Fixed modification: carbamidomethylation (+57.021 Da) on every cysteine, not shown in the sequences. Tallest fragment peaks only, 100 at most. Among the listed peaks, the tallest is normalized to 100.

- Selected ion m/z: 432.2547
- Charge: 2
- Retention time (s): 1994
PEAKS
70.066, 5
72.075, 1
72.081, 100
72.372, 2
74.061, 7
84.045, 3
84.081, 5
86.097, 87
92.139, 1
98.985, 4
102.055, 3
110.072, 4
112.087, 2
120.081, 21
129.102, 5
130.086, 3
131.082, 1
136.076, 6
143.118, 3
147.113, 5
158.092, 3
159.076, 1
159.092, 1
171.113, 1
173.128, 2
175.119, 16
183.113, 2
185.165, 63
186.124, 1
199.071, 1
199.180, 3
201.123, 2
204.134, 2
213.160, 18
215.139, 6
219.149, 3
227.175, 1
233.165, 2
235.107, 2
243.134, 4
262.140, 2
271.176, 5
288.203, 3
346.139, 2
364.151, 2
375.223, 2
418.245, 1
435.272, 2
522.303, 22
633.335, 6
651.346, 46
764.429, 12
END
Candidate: VLESFLR, 99%
Elemental formula: C40H66N10O11
Monoisotopic mass: 862.4913 Da
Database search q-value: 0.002
Precursor neutral mass: 862.495 Da
Order taken from the database: none
Fragment matches: y1 (175.119), y2 (288.203), y3 (435.272), y4 (522.303), y5 (651.346), y6 (764.429), b2 (213.160), y1-17 (158.092), y2-17 (271.176), y3-17 (418.245), y5-18 (633.335), a2 (185.165), internal LE-28 (215.139), internal SF (235.107), internal LE (243.134), internal ESF-18 (346.139), internal ESF (364.151), V immonium (72.081), E-18 immonium (84.045), L/I immonium (86.097), E immonium (102.055), R-17 immonium (112.087), F immonium (120.081)

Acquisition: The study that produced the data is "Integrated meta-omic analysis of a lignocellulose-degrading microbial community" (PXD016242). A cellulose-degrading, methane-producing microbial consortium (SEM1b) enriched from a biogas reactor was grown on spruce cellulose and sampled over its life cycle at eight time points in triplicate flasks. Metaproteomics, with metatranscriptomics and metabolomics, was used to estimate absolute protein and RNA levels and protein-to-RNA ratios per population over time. Recorded for this sample: organism: SEM1b microbial consortium (Ruminiclostridium thermocellum, Coprothermobacter proteolyticus, Methanothermobacter thermautotrophicus and others); material: cells from culture; medium: spruce cellulose medium; time: 23 h. Protease used: trypsin. The spectra come from Q Exactive, and fragmentation was by HCD.